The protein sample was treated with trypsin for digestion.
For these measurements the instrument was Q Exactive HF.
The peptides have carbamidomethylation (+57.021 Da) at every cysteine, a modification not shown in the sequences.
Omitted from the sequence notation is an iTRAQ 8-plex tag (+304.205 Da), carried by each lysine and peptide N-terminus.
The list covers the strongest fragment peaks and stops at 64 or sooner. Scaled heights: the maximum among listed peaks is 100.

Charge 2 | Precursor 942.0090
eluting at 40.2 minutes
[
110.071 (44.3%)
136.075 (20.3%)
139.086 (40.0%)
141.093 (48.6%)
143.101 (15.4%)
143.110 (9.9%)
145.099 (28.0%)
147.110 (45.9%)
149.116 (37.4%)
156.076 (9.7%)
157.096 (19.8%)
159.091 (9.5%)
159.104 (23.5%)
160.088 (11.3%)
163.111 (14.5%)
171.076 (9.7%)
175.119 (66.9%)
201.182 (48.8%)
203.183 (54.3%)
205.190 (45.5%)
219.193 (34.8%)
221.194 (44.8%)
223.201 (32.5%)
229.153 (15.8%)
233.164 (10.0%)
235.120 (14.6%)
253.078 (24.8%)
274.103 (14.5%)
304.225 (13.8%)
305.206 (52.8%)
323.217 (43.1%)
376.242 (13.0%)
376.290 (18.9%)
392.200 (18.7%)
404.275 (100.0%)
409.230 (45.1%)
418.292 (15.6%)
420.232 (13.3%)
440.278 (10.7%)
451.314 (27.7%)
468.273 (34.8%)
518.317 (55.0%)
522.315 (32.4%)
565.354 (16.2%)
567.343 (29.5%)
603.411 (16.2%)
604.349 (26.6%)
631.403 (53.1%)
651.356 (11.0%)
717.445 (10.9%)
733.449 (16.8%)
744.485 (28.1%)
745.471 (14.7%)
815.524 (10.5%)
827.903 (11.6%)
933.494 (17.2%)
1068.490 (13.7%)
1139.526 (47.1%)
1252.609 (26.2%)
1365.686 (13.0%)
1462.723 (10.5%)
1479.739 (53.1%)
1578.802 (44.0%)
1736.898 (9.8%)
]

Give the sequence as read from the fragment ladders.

The precursor, m/z 942.0090 with charge state 2+, has neutral mass 1882.003 Da.

Reading from the C-terminal end, the y series starts at water plus a proton (19.018):
y1 175.119: +156.101 = R
y3 409.230: +234.111 = a mass that would fit A + Y, or F + S, or H + P
y4 522.315: +113.085 = L/I
y5 651.356: +129.041 = E
y 1068.490: +417.134 = an open gap
y 1139.526: +71.036 = A
y 1252.609: +113.083 = L/I
y 1365.686: +113.077 = L/I
y 1479.739: +114.053 = N
Whole peptide (MH+) minus the last y ion: 403.27 = V with the terminal +304.21

b series, read from the N-terminus, beginning at a proton (1.007):
b1 404.275: +403.268 = V with the terminal +304.21
b2 518.317: +114.042 = N
b3 631.403: +113.086 = L/I
b4 744.485: +113.082 = L/I
b5 815.524: +71.039 = A

These singly charged ions give only part of the sequence: VNLLA(417.134 Da)EL(234.111 Da)R. L stands for leucine or isoleucine, which have the same mass.

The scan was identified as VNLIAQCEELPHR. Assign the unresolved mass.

417.134 = QC[Carbamidomethyl]E (calculated 417.132)
234.111 = PH (calculated 234.112)
Its calculated mass is 1882.004 Da, and the precursor gives 1882.003.

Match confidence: 99%
Labelled peaks: Imm-H = 110.071, y1 = 175.119, a1 = 376.290, y3-NH3 = 392.200, b1 = 404.275, y3 = 409.230, b2 = 518.317, y4 = 522.315, a3 = 603.411, b3 = 631.403, y5 = 651.356, b4 = 744.485, b5 = 815.524, parent-NH3^2 = 933.494, y8 = 1068.490, y9 = 1139.526, y10 = 1252.609, y11 = 1365.686, y12-NH3 = 1462.723, y12 = 1479.739